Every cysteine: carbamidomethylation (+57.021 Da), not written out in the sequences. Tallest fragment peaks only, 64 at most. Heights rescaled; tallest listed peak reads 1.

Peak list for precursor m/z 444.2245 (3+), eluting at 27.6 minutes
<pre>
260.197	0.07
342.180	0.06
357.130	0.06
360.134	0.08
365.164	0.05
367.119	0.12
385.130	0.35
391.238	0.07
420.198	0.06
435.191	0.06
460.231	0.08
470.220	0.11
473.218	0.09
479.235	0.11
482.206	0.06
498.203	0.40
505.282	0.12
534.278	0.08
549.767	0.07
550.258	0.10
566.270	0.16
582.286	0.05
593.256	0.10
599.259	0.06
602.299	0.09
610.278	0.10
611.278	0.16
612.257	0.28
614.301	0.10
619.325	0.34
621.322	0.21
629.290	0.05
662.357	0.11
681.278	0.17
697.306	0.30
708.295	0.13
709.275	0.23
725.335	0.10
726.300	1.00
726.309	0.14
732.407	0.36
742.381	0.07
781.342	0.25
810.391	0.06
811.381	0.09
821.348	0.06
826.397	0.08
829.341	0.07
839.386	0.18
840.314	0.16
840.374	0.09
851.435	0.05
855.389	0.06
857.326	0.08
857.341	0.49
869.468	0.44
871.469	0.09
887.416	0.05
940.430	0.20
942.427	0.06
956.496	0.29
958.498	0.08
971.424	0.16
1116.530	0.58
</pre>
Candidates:
#1 TICSHINNMIK | 0.99
Modifications: only the fixed ones
Formula: C55H95N17O17S2
Calculated mass: 1329.6533 Da
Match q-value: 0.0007
Observed mass: 1329.652 Da
Interpreted peaks:
- y9+, 1116.530
- y7+, 869.468
- y6+, 732.407
- int. CSH, 385.130
- y5+, 619.325
- y8+, 956.496
- b8+, 940.430
- int. CSH-H2O, 367.119
- y4+, 505.282
- int. HINN, 479.235
- y9-NH3++, 550.258
- int. INNM, 473.218
- y5-NH3+, 602.299
- b7+, 826.397
- int. NNM, 360.134
- y3+, 391.238
- y9-H2O++, 549.767
- y2+, 260.197
- int. INN, 342.180
- b5+, 599.259

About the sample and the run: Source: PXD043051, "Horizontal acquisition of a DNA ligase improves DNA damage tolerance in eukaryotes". Species: Adineta vaga. Experimental condition: material: whole animal soluble protein extract. Enzymatic digestion was performed using trypsin. The measurements were made on timsTOF Pro.